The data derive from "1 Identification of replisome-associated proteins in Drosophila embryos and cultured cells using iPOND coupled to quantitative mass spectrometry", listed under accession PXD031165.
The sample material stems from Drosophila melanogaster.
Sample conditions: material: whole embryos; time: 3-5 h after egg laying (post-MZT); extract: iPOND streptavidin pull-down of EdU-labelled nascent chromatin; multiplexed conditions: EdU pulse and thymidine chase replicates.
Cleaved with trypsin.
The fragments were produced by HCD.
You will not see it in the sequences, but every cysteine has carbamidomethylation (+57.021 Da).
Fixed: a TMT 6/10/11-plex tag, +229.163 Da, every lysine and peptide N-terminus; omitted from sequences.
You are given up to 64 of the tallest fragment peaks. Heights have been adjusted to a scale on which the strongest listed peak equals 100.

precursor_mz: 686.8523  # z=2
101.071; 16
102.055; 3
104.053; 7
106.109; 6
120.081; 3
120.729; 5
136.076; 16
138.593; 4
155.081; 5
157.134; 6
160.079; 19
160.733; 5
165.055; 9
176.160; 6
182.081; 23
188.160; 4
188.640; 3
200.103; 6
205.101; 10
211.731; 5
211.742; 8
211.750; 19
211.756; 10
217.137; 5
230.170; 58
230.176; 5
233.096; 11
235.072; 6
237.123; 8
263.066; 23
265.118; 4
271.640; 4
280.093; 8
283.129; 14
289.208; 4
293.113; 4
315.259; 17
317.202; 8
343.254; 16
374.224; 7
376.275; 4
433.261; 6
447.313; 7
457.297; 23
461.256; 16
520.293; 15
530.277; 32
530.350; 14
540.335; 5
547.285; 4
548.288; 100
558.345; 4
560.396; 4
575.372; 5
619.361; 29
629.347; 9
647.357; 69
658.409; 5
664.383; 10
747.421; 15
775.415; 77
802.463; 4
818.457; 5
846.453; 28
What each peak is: {"182.08": "y1+ +Y", "283.13": "y2+ +T", "317.20": "b1+ +S", "374.22": "b2+ +G", "461.26": "b3+ +S", "548.29": "b4+ +S", "647.36": "b5+ +V", "775.42": "b6+ +Q", "846.45": "b7+ +A", "265.12": "y2-H2O+", "530.28": "b4-H2O+", "629.35": "b5-H2O+", "289.21": "a1+", "433.26": "a3+", "520.29": "a4+", "619.36": "a5+", "747.42": "a6+", "818.46": "a7+", "200.10": "QA internal", "205.10": "MT-CO internal", "233.10": "MT internal", "101.07": "imm. Q", "104.05": "imm. M", "136.08": "imm. Y", "230.17": "tag ion"}
Peptide candidates:
#1 SGSSVQAIMTY, firm
Formula: C56[13C]4H98N13[15N]O20S
Share of listed intensity explained: 66%
Cleavages seen: 9 of 10
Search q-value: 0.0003
Cleavage: one end was not made by the enzyme